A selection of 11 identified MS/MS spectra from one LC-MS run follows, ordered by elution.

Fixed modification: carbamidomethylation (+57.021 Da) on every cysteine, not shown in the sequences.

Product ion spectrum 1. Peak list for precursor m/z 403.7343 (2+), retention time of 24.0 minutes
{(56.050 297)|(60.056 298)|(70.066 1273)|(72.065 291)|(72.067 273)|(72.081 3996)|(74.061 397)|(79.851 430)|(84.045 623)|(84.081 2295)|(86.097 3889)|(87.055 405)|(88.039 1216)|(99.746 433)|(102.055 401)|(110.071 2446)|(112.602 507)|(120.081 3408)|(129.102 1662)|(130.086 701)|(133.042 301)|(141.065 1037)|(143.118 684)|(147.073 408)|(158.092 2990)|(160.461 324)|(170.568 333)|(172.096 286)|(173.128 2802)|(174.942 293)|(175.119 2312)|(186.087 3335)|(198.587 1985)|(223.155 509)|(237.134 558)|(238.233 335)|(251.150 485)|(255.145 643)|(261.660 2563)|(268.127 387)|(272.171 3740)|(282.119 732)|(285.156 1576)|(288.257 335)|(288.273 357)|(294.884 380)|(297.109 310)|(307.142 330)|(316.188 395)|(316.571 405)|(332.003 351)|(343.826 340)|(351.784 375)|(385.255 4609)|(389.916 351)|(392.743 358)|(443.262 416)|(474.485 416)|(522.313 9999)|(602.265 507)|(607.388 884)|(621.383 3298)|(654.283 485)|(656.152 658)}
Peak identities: 70.066 (Imm-P), 72.081 (Imm-V), 86.097 (Imm-L/I), 87.055 (a1), 110.071 (Imm-H), 158.092 (a2), 175.119 (y1), 186.087 (b2), 223.155 (int(HI-CO)), 237.134 (int(VH)), 251.150 (int(HI)), 255.145 (y2-NH3), 261.660 (y4(2+)), 268.127 (b3-NH3), 272.171 (y2), 285.156 (b3), 385.255 (y3), 522.313 (y4), 621.383 (y5)
Assignment: NAVHIPR - 99%
Matched intensity: 62%; Taxon: Schistosoma mansoni

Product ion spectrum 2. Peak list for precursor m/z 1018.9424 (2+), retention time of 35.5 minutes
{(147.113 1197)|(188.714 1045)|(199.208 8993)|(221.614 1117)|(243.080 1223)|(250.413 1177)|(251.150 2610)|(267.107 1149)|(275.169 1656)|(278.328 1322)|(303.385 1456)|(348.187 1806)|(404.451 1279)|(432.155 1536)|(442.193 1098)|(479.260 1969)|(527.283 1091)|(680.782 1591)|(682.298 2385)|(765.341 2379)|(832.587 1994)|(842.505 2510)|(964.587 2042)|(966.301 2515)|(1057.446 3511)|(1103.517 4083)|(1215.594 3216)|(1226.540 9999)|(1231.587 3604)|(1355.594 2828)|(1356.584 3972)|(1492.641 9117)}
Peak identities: 147.113 (y1), 243.080 (b2-H2O), 348.187 (y3), 432.155 (b4), 682.298 (b6), 1226.540 (y10), 1355.594 (y11), 1492.641 (y12)
Assignment: EMGNIHEGLYECQQNSK - 90%
Matched intensity: 34%

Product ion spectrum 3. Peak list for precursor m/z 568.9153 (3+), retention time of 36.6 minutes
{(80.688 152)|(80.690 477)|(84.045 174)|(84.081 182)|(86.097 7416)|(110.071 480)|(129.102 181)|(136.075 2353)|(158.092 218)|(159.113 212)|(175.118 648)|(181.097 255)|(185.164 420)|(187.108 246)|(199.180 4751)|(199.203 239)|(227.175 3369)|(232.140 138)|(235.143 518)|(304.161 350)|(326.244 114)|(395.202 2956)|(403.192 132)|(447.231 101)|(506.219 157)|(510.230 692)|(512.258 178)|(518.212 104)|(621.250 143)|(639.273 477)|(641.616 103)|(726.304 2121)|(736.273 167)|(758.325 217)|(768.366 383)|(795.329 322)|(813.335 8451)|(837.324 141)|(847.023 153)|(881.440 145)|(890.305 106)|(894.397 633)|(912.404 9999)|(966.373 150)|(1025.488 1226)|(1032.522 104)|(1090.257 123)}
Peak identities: 84.045 (Imm-E-H2O), 86.097 (Imm-L/I), 110.071 (Imm-H), 136.075 (Imm-Y), 158.092 (y1-NH3), 175.118 (y1), 235.143 (a2), 304.161 (y2), 512.258 (y4), 758.325 (y6)
Assignment: VYISSSYM(+15.99)DMHAER - 85%
Matched intensity: 24%
Likely interfering peptide: ILVSSEDYGR, 2+, precursor 569.79. Ions: 227.175 (b2), 232.140 (y2), 326.244 (b3), 395.202 (y3), 510.230 (y4), 639.273 (y5), 726.304 (y6), 813.335 (y7), 912.404 (y8), 1025.488 (y9)

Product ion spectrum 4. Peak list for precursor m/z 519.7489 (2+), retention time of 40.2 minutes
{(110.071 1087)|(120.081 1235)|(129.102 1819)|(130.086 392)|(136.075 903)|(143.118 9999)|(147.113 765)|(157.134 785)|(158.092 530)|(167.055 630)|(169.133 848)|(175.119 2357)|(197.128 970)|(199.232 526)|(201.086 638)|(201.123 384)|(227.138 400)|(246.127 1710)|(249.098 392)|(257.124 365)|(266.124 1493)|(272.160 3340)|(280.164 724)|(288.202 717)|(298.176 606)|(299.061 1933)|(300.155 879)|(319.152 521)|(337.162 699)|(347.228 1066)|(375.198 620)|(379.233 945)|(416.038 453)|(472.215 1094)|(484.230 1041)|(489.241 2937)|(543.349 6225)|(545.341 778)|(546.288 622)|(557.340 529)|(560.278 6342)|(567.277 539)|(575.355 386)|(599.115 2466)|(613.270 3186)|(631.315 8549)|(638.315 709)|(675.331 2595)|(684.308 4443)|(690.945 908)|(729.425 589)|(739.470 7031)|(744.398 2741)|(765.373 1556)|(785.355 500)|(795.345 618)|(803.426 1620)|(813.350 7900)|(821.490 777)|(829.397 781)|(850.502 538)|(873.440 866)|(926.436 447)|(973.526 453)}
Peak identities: 120.081 (Imm-F), 129.102 (y1-H2O), 130.086 (y1-NH3), 147.113 (y1), 246.127 (a2), 765.373 (y7)
Assignment: CLADEGFVK - 90%
Matched intensity: 7%; Taxon: Schistosoma mansoni
Likely interfering peptide: HQAFEAELAANAER, 3+, precursor 519.58. Ions: 175.119 (y1), 266.124 (b2), 337.162 (b3), 375.198 (y3), 484.230 (b4), 489.241 (y4), 560.278 (y5), 613.270 (b5), 631.315 (y6), 684.308 (b6), 744.398 (y7), 813.350 (b7), 873.440 (y8), 926.436 (b8)

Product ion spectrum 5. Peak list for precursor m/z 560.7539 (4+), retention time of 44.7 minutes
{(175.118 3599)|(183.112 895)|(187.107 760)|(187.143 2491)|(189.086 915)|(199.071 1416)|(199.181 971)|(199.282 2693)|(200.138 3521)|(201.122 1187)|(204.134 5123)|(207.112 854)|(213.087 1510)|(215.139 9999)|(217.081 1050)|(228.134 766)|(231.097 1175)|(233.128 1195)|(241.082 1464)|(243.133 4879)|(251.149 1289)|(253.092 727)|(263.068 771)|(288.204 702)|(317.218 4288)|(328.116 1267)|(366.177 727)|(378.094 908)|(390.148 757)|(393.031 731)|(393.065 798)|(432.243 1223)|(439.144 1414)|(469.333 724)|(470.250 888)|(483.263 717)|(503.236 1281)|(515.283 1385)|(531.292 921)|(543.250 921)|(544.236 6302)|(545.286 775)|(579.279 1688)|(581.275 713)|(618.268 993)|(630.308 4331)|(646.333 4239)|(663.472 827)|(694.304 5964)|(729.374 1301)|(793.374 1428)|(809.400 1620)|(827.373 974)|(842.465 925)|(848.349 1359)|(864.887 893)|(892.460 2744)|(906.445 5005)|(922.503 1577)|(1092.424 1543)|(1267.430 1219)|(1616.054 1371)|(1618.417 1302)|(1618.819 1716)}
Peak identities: 187.107 (y2-NH3), 204.134 (y2), 215.139 (a2), 243.133 (b2), 317.218 (y3), 366.177 (int(DLH)), 378.094 (int(DM(+15.99)D)), 390.148 (int(HHD)), 432.243 (y4), 503.236 (int(DLHH)), 515.283 (y5-CH4SO), 579.279 (y5), 630.308 (y6-CH4SO), 694.304 (y6), 729.374 (y7-CH4SO), 793.374 (y7), 842.465 (y8-CH4SO)
Assignment: LEEDTEDLHHDLVDM(+15.99)DIGK - 90%
Matched intensity: 39%; Taxon: Schistosoma mansoni

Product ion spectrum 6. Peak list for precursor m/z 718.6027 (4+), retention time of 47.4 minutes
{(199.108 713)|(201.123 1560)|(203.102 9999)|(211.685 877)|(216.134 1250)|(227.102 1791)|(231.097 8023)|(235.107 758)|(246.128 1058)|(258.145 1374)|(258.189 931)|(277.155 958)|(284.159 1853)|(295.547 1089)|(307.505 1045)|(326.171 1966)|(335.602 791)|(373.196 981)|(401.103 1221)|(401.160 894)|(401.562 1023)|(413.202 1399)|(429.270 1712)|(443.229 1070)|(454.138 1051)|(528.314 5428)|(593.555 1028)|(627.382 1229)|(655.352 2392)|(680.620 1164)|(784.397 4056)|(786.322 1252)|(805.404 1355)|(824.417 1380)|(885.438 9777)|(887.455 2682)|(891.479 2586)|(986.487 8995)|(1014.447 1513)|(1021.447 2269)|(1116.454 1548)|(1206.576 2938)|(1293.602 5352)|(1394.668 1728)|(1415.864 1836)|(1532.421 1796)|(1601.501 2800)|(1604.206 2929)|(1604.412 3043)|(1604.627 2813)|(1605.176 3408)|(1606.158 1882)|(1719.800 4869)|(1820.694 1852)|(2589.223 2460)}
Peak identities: 199.108 (int(PE-CO)), 201.123 (int(VT)), 203.102 (a2), 216.134 (int(SK)), 227.102 (int(PE)), 231.097 (b2), 277.155 (int(IY)), 326.171 (b3-H2O), 443.229 (y7(2+)), 655.352 (y5), 784.397 (y6), 824.417 (b15-H2O(2+)), 885.438 (y7), 986.487 (y8), 1206.576 (y10), 1293.602 (y11), 1394.668 (y12), 1719.800 (y15)
Assignment: TELTTDIYSKPEVTSGYTTETEHIR - 90%
Matched intensity: 51%

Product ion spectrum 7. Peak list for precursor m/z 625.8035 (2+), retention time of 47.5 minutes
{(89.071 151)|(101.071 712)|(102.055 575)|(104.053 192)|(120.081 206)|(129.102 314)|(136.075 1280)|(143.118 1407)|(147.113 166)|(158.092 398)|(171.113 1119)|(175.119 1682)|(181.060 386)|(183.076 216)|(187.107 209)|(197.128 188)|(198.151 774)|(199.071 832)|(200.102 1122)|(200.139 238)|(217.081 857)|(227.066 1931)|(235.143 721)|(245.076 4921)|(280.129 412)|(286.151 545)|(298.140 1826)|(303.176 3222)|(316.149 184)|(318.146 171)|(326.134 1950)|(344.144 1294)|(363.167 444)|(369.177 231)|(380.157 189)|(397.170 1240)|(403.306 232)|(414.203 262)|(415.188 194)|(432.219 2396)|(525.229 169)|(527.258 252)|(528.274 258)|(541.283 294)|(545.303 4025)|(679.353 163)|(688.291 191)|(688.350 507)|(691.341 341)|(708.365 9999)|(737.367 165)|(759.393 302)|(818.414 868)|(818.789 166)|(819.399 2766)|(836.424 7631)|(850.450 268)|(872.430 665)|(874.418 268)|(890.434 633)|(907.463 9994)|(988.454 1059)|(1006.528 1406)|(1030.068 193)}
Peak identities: 101.071 (Imm-Q), 102.055 (a1), 136.075 (Imm-Y), 143.118 (int(VA-CO)), 158.092 (y1-NH3), 171.113 (int(VA)), 175.119 (y1), 200.102 (int(AQ)), 217.081 (a2), 227.066 (b2-H2O), 245.076 (b2), 286.151 (y2-NH3), 303.176 (y2), 316.149 (a3), 326.134 (b3-H2O), 344.144 (b3), 363.167 (int(AQY)), 397.170 (b4-H2O), 432.219 (y3), 525.229 (b5-H2O), 528.274 (y4-NH3), 545.303 (y4), 688.291 (b6-H2O), 691.341 (y5-NH3), 708.365 (y5), 818.414 (y6-H2O), 836.424 (y6), 890.434 (y7-NH3), 907.463 (y7), 1006.528 (y8)
Assignment: EDVAQYIEQR - 99%
Matched intensity: 81%

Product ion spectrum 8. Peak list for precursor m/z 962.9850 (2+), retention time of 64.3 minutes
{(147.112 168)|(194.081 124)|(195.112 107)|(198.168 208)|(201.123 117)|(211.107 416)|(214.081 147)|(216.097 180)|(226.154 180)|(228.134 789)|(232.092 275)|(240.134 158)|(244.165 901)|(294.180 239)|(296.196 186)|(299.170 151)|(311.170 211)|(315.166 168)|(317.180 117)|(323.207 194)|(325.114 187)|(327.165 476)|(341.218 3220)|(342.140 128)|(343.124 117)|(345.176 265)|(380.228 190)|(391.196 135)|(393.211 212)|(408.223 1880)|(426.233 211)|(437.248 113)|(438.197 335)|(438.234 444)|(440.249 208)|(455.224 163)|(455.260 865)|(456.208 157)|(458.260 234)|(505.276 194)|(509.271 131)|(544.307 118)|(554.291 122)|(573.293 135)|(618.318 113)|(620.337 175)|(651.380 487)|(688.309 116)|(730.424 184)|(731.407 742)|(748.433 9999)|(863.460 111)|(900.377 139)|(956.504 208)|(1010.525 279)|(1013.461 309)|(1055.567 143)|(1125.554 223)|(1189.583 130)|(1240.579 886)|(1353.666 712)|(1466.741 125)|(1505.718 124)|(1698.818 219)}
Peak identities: 147.112 (y1), 195.112 (int(PP)), 201.123 (int(SL)), 211.107 (b2-NH3), 214.081 (int(SGS-H2O)), 216.097 (int(QS)), 226.154 (y2-H2O), 228.134 (b2), 232.092 (int(SGS)), 244.165 (y2), 294.180 (int(PPV)), 311.170 (int(PVN)), 315.166 (b3), 323.207 (y3-H2O), 341.218 (y3), 345.176 (int(SGSL)), 408.223 (int(PPVN)), 437.248 (y4-H2O), 438.234 (y4-NH3), 455.260 (y4), 505.276 (int(PPVNP)), 554.291 (b6-H2O), 651.380 (y6), 731.407 (y7-NH3), 748.433 (y7), 863.460 (y8), 1010.525 (y9), 1125.554 (y10), 1240.579 (y11), 1353.666 (y12), 1466.741 (y13)
Assignment: VQSGSLLDDFDPPVNPPK - 99%
Matched intensity: 81%; Taxon: Schistosoma mansoni
Likely interfering peptide: RVDELTIEVNTLTSQNSQLESENLR, 3+, precursor 963.49. Ions: 618.318 (y5), 956.504 (b8), 1055.567 (b9), 1189.583 (y10), 1505.718 (y13)

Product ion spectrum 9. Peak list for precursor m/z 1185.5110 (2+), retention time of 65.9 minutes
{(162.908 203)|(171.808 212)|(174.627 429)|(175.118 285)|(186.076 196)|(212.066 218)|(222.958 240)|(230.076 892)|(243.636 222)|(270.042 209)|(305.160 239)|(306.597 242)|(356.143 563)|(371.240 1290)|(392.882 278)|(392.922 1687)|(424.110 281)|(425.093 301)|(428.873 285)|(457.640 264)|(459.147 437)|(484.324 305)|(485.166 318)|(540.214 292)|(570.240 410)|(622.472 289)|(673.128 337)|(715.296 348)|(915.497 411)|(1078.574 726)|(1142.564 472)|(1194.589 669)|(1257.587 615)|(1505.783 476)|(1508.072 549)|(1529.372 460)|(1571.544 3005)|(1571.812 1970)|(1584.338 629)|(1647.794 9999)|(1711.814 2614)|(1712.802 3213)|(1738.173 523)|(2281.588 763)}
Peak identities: 175.118 (y1), 212.066 (b2-H2O), 230.076 (b2), 371.240 (y3), 459.147 (b4), 484.324 (y4), 915.497 (y8-CH4SO), 1142.564 (y9), 1257.587 (y10), 1647.794 (y14-CH4SO), 1711.814 (y14)
Assignment: DNNDAEPEEVDYSFM(+15.99)NLPVR - 90%
Matched intensity: 46%

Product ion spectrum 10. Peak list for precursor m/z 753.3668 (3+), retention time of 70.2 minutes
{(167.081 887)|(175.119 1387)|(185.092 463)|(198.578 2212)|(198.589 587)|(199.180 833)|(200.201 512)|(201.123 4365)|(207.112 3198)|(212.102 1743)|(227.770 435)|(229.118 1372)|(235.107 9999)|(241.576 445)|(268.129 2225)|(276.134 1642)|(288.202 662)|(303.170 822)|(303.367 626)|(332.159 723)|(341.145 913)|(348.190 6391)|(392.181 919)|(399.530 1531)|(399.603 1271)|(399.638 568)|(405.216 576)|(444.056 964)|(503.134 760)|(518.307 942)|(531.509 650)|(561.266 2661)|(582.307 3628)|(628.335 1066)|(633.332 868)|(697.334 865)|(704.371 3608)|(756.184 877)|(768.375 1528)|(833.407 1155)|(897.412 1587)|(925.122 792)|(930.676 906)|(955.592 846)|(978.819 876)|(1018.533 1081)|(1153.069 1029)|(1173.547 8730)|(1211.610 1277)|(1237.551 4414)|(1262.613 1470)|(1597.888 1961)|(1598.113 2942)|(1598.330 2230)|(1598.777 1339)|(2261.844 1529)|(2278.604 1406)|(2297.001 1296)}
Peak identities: 175.119 (y1), 207.112 (a2), 235.107 (b2), 288.202 (y2), 341.145 (int(PNE)), 348.190 (b3), 518.307 (y4-CH4SO), 561.266 (int(PSTFQ)), 582.307 (y4), 633.332 (y5-CH4SO), 697.334 (y5), 704.371 (y6-CH4SO), 768.375 (y6), 897.412 (y7), 1173.547 (y10-CH4SO), 1237.551 (y10)
Assignment: YAIIPSTFQPNEEADFM(+15.99)LR - 99%
Matched intensity: 50%

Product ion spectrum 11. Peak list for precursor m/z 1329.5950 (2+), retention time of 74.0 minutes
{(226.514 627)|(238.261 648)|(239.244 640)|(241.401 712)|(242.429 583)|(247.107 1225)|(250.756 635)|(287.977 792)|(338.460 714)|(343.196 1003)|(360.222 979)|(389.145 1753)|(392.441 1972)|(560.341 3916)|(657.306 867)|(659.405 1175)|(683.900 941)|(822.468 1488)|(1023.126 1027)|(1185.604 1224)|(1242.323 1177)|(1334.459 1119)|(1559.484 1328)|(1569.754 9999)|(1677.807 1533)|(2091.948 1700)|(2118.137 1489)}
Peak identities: 343.196 (y3-NH3), 360.222 (y3), 389.145 (b3-H2O), 560.341 (y5), 657.306 (int(PTTDLE)), 659.405 (y6), 822.468 (y7), 1185.604 (y10), 1677.807 (y14)
Assignment: EYNCPTTDLESYTFDYVTVNVK - 90%
Matched intensity: 34%

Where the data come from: Material from Schistosoma mansoni was analysed. The sample: material: esophageal fragment of adult worm; time: adult, 45 days after mouse infection. Enzymatic digestion was performed using trypsin. Instrument | Q Exactive HF.